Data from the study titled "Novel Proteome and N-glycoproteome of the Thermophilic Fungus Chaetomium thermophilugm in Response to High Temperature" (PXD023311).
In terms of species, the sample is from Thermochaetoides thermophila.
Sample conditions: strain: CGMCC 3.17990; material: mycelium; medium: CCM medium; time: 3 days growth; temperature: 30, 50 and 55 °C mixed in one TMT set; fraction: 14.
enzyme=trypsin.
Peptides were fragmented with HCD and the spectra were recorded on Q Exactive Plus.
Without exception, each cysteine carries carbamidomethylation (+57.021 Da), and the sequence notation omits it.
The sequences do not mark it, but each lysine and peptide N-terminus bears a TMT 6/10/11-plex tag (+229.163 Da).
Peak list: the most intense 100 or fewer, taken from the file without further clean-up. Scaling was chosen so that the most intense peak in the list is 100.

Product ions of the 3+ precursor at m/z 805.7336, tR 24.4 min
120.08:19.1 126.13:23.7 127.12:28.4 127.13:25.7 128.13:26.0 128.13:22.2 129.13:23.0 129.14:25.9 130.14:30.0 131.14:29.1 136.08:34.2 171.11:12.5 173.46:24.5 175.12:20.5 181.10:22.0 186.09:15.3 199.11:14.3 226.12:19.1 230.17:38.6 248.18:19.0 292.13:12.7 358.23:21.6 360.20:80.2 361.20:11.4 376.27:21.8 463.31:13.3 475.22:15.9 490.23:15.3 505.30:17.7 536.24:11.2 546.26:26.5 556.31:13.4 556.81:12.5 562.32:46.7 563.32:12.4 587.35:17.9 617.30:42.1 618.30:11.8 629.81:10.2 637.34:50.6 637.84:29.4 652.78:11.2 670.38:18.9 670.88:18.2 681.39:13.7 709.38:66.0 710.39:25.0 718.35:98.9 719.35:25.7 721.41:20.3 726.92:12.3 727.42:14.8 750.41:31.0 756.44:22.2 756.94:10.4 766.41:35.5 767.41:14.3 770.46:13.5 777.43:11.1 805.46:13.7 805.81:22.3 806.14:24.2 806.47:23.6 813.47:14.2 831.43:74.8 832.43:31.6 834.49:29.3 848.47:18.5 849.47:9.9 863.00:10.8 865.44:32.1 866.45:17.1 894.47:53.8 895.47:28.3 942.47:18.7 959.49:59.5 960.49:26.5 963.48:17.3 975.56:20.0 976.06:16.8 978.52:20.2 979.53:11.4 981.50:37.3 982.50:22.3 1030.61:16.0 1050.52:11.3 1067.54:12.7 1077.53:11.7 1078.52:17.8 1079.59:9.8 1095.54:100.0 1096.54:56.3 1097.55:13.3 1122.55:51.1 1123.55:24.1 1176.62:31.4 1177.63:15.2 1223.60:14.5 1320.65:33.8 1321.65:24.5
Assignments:
175.12  y1 +R
360.20  y3 +GQ
475.22  y4 +D
546.26  y5 +A
617.30  y6 +A
718.35  y7 +T
831.43  y8 +L
959.49  y9 +Q
1122.55  y10 +Y
1223.60  y11 +T
1320.65  y12 +P
358.23  b1 +Q
505.30  b2 +F
562.32  b3 +G
709.38  b4 +F
766.41  b5 +G
894.47  b6 +Q
981.50  b7 +S
1095.54  b8 +N
942.47  y9-17
963.48  b7-18
1077.53  b8-18
1078.52  b8-17
681.39  a4
1067.54  a8
171.11  internal-PT-28
181.10  internal-PT-18
186.09  internal-GQ
199.11  internal-PT
292.13  internal-YQ
490.23  internal-PTYQ
120.08  Imm-F
136.08  Imm-Y
230.17  whole tag
126.13  reporter ion
127.12  reporter ion
127.13  reporter ion
128.13  reporter ion
128.13  reporter ion
129.13  reporter ion
129.14  reporter ion
130.14  reporter ion
131.14  reporter ion
361.20  y3 iso1
563.32  b3 iso1
618.30  y6 iso1
710.39  b4 iso1
719.35  y7 iso1
767.41  b5 iso1
832.43  y8 iso1
895.47  b6 iso1
960.49  y9 iso1
982.50  b7 iso1
1096.54  b8 iso1
1097.55  b8 iso2
1123.55  y10 iso1
1321.65  y12 iso1
Best match: QFGFGQSNPTYQLTAADGQR (99%)
Theoretical neutral mass: 2414.1818 Da
Bond coverage: 18 of 19
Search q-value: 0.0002
Species: Chaetomium thermophilum
Neutral mass: 2414.179 Da